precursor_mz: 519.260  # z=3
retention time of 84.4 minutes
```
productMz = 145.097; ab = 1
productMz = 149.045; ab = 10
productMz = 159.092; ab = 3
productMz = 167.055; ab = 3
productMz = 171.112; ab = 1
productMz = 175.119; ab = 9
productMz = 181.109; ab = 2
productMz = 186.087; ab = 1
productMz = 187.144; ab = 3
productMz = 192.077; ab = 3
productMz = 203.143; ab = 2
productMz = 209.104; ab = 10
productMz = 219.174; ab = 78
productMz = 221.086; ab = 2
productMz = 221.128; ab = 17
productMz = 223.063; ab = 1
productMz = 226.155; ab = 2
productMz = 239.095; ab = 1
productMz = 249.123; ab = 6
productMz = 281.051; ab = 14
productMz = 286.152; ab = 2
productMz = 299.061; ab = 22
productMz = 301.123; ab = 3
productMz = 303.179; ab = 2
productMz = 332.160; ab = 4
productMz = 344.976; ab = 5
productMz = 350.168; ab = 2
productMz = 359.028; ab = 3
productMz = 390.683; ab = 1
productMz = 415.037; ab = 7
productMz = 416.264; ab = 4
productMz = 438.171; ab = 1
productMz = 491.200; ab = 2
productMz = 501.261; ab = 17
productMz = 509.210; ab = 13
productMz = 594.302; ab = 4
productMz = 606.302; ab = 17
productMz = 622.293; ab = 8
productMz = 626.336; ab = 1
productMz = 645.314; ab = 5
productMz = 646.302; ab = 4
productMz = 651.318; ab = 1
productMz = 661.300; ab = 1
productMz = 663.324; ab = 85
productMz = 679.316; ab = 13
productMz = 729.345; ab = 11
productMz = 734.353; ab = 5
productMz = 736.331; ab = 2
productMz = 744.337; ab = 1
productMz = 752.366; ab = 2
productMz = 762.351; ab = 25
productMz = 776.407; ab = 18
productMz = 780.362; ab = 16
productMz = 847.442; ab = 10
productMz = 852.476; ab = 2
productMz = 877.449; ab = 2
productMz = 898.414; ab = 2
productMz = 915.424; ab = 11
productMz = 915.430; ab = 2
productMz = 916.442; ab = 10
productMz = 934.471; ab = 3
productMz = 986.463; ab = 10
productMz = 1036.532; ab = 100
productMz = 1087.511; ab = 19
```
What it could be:
1. AHGQDLGTLGSCLQR [secure, 99%]
Chemical formula: C63H106N22O22S; Cleavages seen: 10 of 14; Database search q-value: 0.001; From protein: Collagen alpha-3(IV) chain (COL4A3, Q01955); Protein's organism: Homo sapiens; Neutral mass: 1554.758 Da
Fragment matches:
y1 175.119
a2 181.109
b2 209.104
y2-NH3 286.152
y2 303.179
b8²⁺ 390.683
y3 416.264
int HGQD 438.171
b5-H2O 491.200
y4-H2O 501.261
b5 509.210
a6 594.302
y5 606.302
b6 622.293
y6-H2O 645.314
y6-NH3 646.302
a7 651.318
b7-H2O 661.300
y6 663.324
b7 679.316
y14-NH3²⁺ 734.353
a8 752.366
b8-H2O 762.351
y7 776.407
b8 780.362
y8 877.449
y9 934.471

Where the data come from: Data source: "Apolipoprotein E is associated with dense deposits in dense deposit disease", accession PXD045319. The sample under study is from Homo sapiens. FFPE kidney sections; glomeruli laser-microdissected, heat-extracted in Tris/zwittergent, reduced (TCEP), alkylated, trypsin/LysC digested; nanoLC C18 80-min gradient, DDA on Orbitrap Exploris 480 or Q Exactive HF. The sample: material: laser-microdissected glomeruli (FFPE kidney biopsy); clinical group: dense deposit disease. The protease here was trypsin.